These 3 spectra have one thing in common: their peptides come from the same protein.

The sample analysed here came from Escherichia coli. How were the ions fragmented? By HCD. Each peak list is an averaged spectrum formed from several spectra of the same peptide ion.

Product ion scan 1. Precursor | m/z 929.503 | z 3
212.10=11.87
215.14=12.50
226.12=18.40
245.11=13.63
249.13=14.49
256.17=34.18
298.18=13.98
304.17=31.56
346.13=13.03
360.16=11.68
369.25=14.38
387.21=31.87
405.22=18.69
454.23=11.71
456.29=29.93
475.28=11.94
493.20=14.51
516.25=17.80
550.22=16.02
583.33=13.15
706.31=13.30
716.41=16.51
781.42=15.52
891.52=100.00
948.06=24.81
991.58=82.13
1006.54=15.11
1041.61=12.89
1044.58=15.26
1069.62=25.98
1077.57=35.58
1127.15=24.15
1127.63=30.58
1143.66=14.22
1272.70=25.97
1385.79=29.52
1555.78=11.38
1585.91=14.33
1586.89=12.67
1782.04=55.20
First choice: [Carbamyl]-IFTEDGVSIPVTVIEVEANRVTQVK
Chance of being right: 99%
Matched peaks: internal FT (249.13), internal SIP (298.18), b(2) (304.17), internal TED (346.13), b(3)-H2O (387.21), b(3) (405.22), internal FTED (493.20), b(4)-H2O (516.25), b(6) (706.31), y(16)^2+ (891.52), y(17)^2+ (948.06), y(18)^2+ (991.58), y(9) (1044.58), y(20)^2+ (1069.62), y(21)^2+ (1127.15), y(21)^2+ isotope (1127.63), y(10) (1143.66), y(11) (1272.70), y(12) (1385.79), y(14) (1585.91), y(14) isotope (1586.89), y(16) (1782.04)

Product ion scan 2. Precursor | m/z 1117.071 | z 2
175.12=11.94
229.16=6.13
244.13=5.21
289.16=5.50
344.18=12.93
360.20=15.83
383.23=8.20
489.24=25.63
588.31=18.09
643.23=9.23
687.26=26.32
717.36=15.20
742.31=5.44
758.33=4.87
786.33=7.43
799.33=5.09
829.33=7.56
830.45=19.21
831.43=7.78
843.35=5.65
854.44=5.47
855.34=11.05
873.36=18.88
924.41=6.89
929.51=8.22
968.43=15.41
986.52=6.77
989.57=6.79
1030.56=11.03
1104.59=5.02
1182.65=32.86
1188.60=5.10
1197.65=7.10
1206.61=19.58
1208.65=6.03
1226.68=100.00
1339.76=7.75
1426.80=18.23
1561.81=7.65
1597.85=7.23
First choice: IF[Nitro]TEDGVSIPVTVIEVEANR
Chance of being right: 99%
Matched peaks: y(1) (175.12), internal GVS (244.13), y(2) (289.16), y(3) (360.20), y(4) (489.24), y(5) (588.31), y(6) (717.36), y(7) (830.45), y(8) (929.51), y(9) (1030.56), y(11) (1226.68), y(12) (1339.76), y(13) (1426.80)

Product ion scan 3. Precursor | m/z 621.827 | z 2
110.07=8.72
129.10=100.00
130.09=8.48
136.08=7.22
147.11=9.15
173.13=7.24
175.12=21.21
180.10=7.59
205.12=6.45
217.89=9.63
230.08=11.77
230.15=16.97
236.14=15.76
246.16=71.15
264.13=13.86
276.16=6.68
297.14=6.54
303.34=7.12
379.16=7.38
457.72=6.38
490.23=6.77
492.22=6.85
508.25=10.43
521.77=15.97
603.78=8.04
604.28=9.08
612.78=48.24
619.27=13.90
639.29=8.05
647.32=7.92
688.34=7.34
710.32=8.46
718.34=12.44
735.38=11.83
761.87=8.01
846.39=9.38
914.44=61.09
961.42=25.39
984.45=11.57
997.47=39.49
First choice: VTKPEAGHFAK[Carboxymethyl]
Chance of being right: 99%
Matched peaks: Imm-H (110.07), a(2) (173.13), y(1) (205.12), y(2) (276.16), y(8)^2+ (457.72), y(9)^2+ (521.77), y(6) (688.34), y(8) (914.44)

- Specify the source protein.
  Large ribosomal subunit protein uL3 (rplC, P60438).

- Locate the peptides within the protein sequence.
  IFTEDGVSIPVTVIEVEANR (14-33), IFTEDGVSIPVTVIEVEANRVTQVK (14-38), VTKPEAGHFAK (60-70).

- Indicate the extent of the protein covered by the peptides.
  Coverage 17% (36/209 residues).